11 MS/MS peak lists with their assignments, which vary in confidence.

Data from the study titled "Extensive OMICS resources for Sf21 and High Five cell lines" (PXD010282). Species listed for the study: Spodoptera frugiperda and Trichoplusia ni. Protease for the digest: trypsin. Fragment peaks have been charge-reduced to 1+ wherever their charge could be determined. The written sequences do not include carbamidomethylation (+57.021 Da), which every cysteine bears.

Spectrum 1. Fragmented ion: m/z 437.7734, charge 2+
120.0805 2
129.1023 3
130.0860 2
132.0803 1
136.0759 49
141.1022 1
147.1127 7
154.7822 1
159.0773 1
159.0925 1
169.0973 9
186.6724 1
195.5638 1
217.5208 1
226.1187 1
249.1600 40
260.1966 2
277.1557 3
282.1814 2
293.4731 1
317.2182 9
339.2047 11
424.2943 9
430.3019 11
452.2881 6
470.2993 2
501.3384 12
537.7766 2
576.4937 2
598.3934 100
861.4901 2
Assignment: YLPALGLK
Match confidence: 0.95
Peak assignments: 147.1127 [y1] | 260.1966 [y2] | 317.2182 [y3] | 430.3019 [y4] | 501.3384 [y5] | 598.3934 [y6] | 277.1557 [b2] | 129.1023 [y1-H2O] | 130.0860 [y1-NH3] | 249.1600 [a2] | 141.1022 [internal PA-CO] | 169.0973 [internal PA] | 282.1814 [internal LPA] | 339.2047 [internal PALG] | 452.2881 [internal PALGL] | 136.0759 [imm(Y)]

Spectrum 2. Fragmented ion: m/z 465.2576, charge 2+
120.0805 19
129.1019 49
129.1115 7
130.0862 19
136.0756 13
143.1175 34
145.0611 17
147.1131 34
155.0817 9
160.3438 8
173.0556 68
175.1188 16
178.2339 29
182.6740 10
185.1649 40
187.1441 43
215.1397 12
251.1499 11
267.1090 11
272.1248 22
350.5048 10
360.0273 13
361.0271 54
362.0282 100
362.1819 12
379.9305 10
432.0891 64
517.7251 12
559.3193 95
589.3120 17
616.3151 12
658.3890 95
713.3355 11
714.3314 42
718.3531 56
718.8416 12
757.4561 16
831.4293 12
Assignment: no reliable match

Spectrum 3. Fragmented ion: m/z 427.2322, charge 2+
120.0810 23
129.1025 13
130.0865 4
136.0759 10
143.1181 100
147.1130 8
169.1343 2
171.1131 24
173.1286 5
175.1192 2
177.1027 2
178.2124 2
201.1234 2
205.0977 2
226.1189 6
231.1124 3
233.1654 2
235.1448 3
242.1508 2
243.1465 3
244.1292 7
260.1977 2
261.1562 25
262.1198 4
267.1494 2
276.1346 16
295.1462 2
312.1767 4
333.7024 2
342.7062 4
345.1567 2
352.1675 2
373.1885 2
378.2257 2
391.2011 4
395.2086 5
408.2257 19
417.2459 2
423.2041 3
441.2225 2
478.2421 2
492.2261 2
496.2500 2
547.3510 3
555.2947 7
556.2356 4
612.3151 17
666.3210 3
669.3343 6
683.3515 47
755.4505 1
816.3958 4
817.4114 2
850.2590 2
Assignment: GIAGFFNK
Match confidence: 0.95
Peak assignments: 147.1130 [y1] | 261.1562 [y2] | 408.2257 [y3] | 555.2947 [y4] | 612.3151 [y5] | 683.3515 [y6] | 171.1131 [b2] | 242.1508 [b3] | 129.1025 [y1-H2O] | 130.0865 [y1-NH3] | 243.1465 [y2-H2O] | 244.1292 [y2-NH3] | 391.2011 [y3-NH3] | 666.3210 [y6-NH3] | 143.1181 [a2] | 177.1027 [internal GF-CO] | 205.0977 [internal GF] | 262.1198 [internal FN] | 267.1494 [internal FF-CO] | 276.1346 [internal AGF] | 295.1462 [internal FF] | 352.1675 [internal GFF] | 423.2041 [internal AGFF] | 120.0810 [imm(F)]

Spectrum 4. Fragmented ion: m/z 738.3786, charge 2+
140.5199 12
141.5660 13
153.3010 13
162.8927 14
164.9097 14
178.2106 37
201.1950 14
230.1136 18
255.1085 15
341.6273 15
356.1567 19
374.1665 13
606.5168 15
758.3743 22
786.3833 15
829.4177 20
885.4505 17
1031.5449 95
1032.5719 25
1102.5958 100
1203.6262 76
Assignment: GSQTAGTLDYHVVK
Match confidence: 0.60
Peak assignments: 1031.5449 [y9] | 1102.5958 [y10] | 1203.6262 [y11] | 374.1665 [b4] | 255.1085 [b3-H2O] | 356.1567 [b4-H2O] | 230.1136 [internal QT]

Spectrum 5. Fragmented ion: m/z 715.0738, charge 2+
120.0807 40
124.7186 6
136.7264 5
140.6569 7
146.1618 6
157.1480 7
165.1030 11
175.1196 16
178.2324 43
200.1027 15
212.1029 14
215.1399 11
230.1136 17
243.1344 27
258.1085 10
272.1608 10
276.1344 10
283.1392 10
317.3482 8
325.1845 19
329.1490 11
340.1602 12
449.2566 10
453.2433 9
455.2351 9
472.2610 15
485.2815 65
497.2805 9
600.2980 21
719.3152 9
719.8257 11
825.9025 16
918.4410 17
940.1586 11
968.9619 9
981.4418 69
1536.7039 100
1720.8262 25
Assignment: unidentified

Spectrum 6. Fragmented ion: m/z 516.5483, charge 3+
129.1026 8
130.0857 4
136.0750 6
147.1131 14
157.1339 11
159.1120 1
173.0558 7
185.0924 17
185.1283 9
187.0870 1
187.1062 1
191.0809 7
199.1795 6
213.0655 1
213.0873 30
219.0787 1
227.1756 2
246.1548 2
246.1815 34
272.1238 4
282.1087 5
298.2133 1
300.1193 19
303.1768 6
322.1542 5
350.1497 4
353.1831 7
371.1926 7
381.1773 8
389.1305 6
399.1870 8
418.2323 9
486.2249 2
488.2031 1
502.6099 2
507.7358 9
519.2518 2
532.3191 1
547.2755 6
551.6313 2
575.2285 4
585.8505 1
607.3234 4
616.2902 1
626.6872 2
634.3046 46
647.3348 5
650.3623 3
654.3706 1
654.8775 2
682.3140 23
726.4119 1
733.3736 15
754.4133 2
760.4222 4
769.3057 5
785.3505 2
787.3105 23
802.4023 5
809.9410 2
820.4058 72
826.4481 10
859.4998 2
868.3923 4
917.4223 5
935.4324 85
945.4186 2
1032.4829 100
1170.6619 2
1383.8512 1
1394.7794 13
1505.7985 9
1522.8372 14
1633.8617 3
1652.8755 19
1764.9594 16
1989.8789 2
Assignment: DPVSCDHEMCVAK
Match confidence: 0.40
Peak assignments: 147.1131 [y1] | 159.1120 [y3++] | 575.2285 [y9++] | 213.0873 [b2] | 399.1870 [b4] | 129.1026 [y1-H2O] | 130.0857 [y1-NH3] | 381.1773 [b4-H2O] | 185.0924 [a2] | 371.1926 [a4]

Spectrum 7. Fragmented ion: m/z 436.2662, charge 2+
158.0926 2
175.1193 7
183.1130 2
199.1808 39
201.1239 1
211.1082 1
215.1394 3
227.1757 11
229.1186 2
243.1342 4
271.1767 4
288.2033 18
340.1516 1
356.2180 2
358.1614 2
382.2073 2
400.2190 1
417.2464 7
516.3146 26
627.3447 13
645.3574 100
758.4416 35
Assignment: LLEVELR
Match confidence: 0.98
Peak assignments: 175.1193 [y1] | 288.2033 [y2] | 417.2464 [y3] | 516.3146 [y4] | 645.3574 [y5] | 758.4416 [y6] | 227.1757 [b2] | 356.2180 [b3] | 158.0926 [y1-NH3] | 271.1767 [y2-NH3] | 400.2190 [y3-NH3] | 627.3447 [y5-H2O] | 199.1808 [a2] | 201.1239 [internal EV-CO] | 211.1082 [internal EV-H2O] | 215.1394 [internal LE-CO] | 229.1186 [internal EV] | 243.1342 [internal LE] | 340.1516 [internal EVE-H2O] | 358.1614 [internal EVE]

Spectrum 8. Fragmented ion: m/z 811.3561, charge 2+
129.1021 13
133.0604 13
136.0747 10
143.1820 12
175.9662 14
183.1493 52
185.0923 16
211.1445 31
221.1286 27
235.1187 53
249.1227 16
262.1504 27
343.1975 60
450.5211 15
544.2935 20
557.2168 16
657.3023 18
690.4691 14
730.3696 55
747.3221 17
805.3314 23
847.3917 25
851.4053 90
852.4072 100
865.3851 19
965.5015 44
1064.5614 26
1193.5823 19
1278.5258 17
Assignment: none found

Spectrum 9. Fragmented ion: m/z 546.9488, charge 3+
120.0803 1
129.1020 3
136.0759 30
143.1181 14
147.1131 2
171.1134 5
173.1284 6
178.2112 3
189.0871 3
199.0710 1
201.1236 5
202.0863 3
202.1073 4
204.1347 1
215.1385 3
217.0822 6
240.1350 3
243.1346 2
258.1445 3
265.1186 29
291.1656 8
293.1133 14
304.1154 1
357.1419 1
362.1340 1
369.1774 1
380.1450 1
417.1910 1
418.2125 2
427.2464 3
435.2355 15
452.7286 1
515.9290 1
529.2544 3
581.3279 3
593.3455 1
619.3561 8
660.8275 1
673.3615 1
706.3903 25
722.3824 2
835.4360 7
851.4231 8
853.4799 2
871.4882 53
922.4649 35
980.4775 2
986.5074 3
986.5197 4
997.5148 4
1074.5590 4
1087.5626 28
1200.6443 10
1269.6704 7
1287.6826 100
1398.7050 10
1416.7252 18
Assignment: no peptide assigned

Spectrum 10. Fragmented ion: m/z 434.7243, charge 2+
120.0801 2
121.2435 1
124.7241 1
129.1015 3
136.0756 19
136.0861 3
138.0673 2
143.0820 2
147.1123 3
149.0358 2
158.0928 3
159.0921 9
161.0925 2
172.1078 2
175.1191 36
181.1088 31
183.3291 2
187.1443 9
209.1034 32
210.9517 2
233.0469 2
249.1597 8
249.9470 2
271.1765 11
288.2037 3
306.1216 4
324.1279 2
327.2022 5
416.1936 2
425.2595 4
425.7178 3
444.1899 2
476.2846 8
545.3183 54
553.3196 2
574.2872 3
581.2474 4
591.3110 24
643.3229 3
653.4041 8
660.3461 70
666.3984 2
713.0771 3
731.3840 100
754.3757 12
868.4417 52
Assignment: HADAWLR
Match confidence: 0.85
Peak assignments: 175.1191 [y1] | 288.2037 [y2] | 545.3183 [y4] | 660.3461 [y5] | 731.3840 [y6] | 209.1034 [b2] | 324.1279 [b3] | 581.2474 [b5] | 158.0928 [y1-NH3] | 271.1765 [y2-NH3] | 643.3229 [y5-NH3] | 306.1216 [b3-H2O] | 181.1088 [a2] | 425.7178 [prec-H2O++] | 868.4417 [prec] | 444.1899 [internal ADAW] | 159.0921 [imm(W)]

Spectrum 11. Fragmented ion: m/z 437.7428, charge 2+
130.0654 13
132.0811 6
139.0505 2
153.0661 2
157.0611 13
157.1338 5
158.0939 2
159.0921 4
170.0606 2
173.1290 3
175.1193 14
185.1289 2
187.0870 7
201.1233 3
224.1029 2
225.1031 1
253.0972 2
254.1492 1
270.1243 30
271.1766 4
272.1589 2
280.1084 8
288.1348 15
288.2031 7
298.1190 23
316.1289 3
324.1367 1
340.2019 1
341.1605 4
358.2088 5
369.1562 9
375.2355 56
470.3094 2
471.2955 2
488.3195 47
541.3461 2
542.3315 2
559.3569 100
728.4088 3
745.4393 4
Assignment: EWALSLR
Match confidence: 0.98
Peak assignments: 175.1193 [y1] | 288.2031 [y2] | 375.2355 [y3] | 488.3195 [y4] | 559.3569 [y5] | 745.4393 [y6] | 316.1289 [b2] | 158.0939 [y1-NH3] | 271.1766 [y2-NH3] | 358.2088 [y3-NH3] | 470.3094 [y4-H2O] | 471.2955 [y4-NH3] | 541.3461 [y5-H2O] | 542.3315 [y5-NH3] | 728.4088 [y6-NH3] | 298.1190 [b2-H2O] | 369.1562 [b3-H2O] | 288.1348 [a2] | 157.1338 [internal AL-CO] | 173.1290 [internal LS-CO] | 185.1289 [internal AL] | 201.1233 [internal LS] | 254.1492 [internal ALS-H2O] | 272.1589 [internal ALS] | 159.0921 [imm(W)]